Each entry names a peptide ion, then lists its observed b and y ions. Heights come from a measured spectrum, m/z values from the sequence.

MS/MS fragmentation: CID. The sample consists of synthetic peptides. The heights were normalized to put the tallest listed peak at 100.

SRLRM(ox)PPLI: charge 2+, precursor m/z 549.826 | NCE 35
244.140   9 b2
245.186   4 y2
330.684   5 b5 2+
342.239   6 y3
357.224   7 b3
427.737   7 b7 2+
439.292   59 y4
484.279   100 b8 2+
506.310   12 y8 2+
513.326   41 b4
586.327   7 y5
660.361   17 b5
742.428   7 y6
757.414   6 b6
854.466   2 b7
855.512   9 y7
967.551   4 b8

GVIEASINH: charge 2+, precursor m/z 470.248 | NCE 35
156.077   17 y1
157.097   8 b2
270.120   58 y2
271.140   8 y5 2+
383.204   33 y3
399.224   100 b4
441.738   21 y8 2+
541.273   77 y5
557.293   19 b6
670.377   85 b7
783.400   35 y7
784.420   17 b8

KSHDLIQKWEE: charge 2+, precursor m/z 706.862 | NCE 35
216.134   3 b2
277.103   3 y2
347.698   3 b6 2+
353.193   5 b3
463.182   22 y3
468.220   25 b4
475.775   5 b8 2+
568.814   64 b9 2+
581.304   16 b5
591.277   29 y4
599.299   35 y9 2+
633.336   100 b10 2+
642.815   39 y10 2+
694.388   40 b6
719.336   15 y5
822.447   34 b7
832.420   20 y6
945.504   30 y7
950.542   54 b8
1060.531   16 y8
1136.621   14 b9
1197.590   12 y9
1265.664   2 b10
1284.622   9 y10

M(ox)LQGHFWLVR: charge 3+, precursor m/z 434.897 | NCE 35
175.119   4 y1
261.127   12 b2
274.187   17 y2
360.713   21 y5 2+
365.671   4 b6 2+
387.271   29 y3
389.185   21 b3
429.243   4 y6 2+
457.753   62 y7 2+
458.710   12 b7 2+
521.783   100 y8 2+
573.351   17 y4
578.325   33 y9 2+
583.266   29 b5
720.419   8 y5

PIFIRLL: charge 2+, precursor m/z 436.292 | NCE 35
132.102   5 y1
211.144   26 b2
245.186   5 y2
314.202   10 b5 2+
331.223   1 y5 2+
358.213   54 b3
370.745   25 b6 2+
387.765   3 y6 2+
401.287   11 y3
514.371   14 y4
627.398   4 b5
661.440   100 y5
740.482   12 b6
774.524   4 y6

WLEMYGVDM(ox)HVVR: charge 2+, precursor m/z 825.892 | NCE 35
274.187   4 y2
300.171   9 b2
373.256   6 y3
429.213   19 b3
436.226   1 y7 2+
464.737   3 y8 2+
510.315   15 y4
546.269   7 y9 2+
560.254   9 b4
611.789   14 y10 2+
639.768   2 b10 2+
657.350   26 y5
676.310   46 y11 2+
689.302   2 b11 2+
723.317   17 b5
732.852   19 y12 2+
738.836   5 b12 2+
772.377   63 y6
780.339   15 b6
871.445   15 y7
879.407   12 b7
928.467   100 y8
994.434   11 b8
1091.530   54 y9
1141.469   3 b9
1222.571   35 y10
1278.528   3 b10
1351.613   23 y11
1377.597   10 b11
1476.665   13 b12

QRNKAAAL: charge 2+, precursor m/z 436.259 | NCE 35
132.102   5 y1
203.139   19 y2
264.156   3 b4 2+
274.176   5 y3
285.167   10 b2
299.675   13 b5 2+
335.193   44 b6 2+
345.213   5 y4
370.712   100 b7 2+
372.230   8 y7 2+
399.210   8 b3
473.308   3 y5
527.305   21 b4
587.351   6 y6
598.342   29 b5
669.379   29 b6
740.416   5 b7

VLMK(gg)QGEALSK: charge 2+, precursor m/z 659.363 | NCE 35
213.160   4 b2
234.145   10 y2
344.200   2 b3
347.229   5 y3
418.266   14 y4
487.767   15 y8 2+
547.309   4 y5
553.287   100 y9 2+
586.338   16 b4
604.330   29 y6
609.829   22 y10 2+
714.397   15 b5
732.389   29 y7
771.418   2 b6
900.461   7 b7
971.498   6 b8
974.527   21 y8
1084.582   18 b9
1105.567   17 y9
1171.614   6 b10